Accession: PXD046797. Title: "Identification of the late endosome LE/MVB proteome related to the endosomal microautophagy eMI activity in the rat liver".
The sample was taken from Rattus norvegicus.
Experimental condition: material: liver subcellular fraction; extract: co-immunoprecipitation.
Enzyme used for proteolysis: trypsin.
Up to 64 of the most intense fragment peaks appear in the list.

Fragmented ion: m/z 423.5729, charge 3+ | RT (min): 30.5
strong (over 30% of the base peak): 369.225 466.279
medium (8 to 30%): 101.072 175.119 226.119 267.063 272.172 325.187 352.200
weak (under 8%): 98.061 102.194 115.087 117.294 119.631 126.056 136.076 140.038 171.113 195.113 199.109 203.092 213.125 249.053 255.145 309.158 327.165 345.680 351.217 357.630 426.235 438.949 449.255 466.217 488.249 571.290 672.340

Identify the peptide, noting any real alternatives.
#1 TPQVYTIPPPR	firm, 99%

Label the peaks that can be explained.
m/z 466.279: y4
m/z 369.225: y3
m/z 226.119: int PQ
m/z 101.072: imm(Q)
m/z 325.187: int PQV
m/z 175.119: y1
m/z 272.172: y2
m/z 352.200: y3-NH3
m/z 426.235: b4
m/z 672.340: b6-H2O
m/z 255.145: y2-NH3
m/z 195.113: int PP
m/z 571.290: b5-H2O
m/z 327.165: b3
m/z 136.076: imm(Y)
m/z 351.217: y3-H2O
m/z 449.255: y4-NH3
m/z 488.249: int PQVY
m/z 171.113: a2
m/z 309.158: b3-H2O
m/z 199.109: b2

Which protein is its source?
Ig gamma-2C chain C region (P20762), residues 227 to 237 (shared; other genes: 1).